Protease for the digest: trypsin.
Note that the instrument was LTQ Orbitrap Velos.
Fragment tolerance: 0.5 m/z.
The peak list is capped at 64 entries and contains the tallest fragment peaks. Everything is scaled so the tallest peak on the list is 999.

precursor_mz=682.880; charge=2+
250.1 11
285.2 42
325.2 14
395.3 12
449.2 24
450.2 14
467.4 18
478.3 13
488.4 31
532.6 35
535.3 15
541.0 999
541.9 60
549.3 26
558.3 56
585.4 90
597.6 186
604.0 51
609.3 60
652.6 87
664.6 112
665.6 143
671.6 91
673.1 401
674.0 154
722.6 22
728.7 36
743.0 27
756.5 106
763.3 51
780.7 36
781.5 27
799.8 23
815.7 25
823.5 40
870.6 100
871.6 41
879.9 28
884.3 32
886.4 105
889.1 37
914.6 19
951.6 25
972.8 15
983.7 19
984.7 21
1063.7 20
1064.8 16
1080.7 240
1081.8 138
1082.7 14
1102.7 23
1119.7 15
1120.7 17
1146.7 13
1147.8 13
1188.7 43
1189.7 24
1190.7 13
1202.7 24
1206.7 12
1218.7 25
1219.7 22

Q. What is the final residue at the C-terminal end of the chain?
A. Lysine, written K.

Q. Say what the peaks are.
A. 285.2: b3; 478.3: b5-NH3; 488.4: y4; 541.0: y10++; 585.4: y5; 597.6: y11++; 609.3: b6; 756.5: y7; 763.3: b8-NH3; 870.6: y8; 871.6: y8 iso1; 1080.7: y10; 1081.8: y10 iso1; 1218.7: b12; 1219.7: b12 iso1

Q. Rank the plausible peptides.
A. GNLPLNGNPEIVK (99%)

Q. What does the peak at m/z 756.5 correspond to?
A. It is y7 at m/z 756.5: the last 7 residues (GNPEIVK), charge 1+.

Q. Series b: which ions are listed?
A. b3, b6 and b12.